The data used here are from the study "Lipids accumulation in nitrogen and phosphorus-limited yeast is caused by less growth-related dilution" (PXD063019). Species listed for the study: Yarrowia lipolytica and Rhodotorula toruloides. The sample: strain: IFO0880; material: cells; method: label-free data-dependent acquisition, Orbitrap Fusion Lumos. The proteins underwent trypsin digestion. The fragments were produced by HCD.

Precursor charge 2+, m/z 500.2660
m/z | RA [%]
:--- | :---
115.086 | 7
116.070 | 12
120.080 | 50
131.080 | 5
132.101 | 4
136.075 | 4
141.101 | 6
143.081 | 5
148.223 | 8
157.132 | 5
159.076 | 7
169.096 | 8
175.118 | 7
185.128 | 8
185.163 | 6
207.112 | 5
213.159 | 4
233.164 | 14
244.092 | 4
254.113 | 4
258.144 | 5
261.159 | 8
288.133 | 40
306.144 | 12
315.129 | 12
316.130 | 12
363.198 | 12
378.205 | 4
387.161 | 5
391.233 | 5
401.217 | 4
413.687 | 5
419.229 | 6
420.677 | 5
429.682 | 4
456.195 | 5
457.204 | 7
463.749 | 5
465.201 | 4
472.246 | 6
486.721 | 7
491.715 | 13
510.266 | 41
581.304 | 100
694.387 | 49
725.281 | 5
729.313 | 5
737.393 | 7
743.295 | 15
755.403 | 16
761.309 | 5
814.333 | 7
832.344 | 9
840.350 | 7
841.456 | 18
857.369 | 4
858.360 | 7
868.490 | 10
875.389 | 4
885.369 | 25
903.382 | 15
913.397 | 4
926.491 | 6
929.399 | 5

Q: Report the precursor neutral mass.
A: Subtract 1.00728 from the m/z and multiply the result by 2: 998.517 Da.

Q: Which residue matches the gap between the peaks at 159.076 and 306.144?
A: It works out to 147.068, which fits phenylalanine (F) (residue mass 147.068).

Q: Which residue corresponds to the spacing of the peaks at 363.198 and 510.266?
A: They sit 147.068 apart, and that matches phenylalanine (F) (residue mass 147.068).

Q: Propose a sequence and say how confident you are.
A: ASFLAFSTR, confident

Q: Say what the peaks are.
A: {"120.080": "imm. F", "131.080": "a2", "157.132": "internal LA-CO", "159.076": "b2", "175.118": "y1", "185.128": "internal LA", "233.164": "internal FL-CO", "261.159": "internal FL", "288.133": "b3-H2O", "306.144": "b3", "363.198": "y3", "391.233": "a4", "401.217": "b4-H2O", "419.229": "b4", "510.266": "y4", "581.304": "y5", "694.387": "y6", "841.456": "y7"}

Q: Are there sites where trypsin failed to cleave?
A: It has none.

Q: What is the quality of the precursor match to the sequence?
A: Calculation gives m/z 500.2665, hence an error of -1.1 ppm.

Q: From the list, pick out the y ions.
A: y1, y3, y4, y5, y6 and y7.

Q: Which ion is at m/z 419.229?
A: That peak, m/z 419.229, is b4: the first 4 residues (ASFL), charge 1+.